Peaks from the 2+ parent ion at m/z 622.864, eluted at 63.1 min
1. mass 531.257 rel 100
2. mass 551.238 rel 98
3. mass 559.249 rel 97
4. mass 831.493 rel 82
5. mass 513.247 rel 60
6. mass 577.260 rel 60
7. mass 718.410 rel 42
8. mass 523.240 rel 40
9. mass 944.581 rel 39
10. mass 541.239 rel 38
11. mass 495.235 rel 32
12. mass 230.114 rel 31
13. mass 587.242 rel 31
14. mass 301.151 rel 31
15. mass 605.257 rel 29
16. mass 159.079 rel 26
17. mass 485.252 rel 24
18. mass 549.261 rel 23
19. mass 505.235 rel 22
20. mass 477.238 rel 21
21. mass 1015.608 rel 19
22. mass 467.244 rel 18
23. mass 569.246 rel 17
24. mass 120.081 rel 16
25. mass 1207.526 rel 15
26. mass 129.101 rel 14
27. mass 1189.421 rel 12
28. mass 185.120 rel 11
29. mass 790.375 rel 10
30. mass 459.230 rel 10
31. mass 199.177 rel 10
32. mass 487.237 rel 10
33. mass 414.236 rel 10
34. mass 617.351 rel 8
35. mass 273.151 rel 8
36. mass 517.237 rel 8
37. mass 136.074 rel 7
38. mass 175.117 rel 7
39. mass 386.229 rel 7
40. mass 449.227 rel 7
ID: TGAAILTELLSR - secure, 99%
Chemical formula: C54H97N15O18; Calculated monoisotopic mass: 1243.7136 Da; Bond coverage: 7 of 11; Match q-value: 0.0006; Observed mass: 1243.713 Da; Residues whose order the peaks leave open: T1-G2, E8-S11
Assigned peaks: 159.079 = b2 | 175.117 = y1 | 230.114 = b3 | 301.151 = b4 | 414.236 = b5 | 617.351 = y5 | 718.410 = y6 | 831.493 = y7 | 944.581 = y8 | 1015.608 = y9

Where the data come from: Cleaved with trypsin.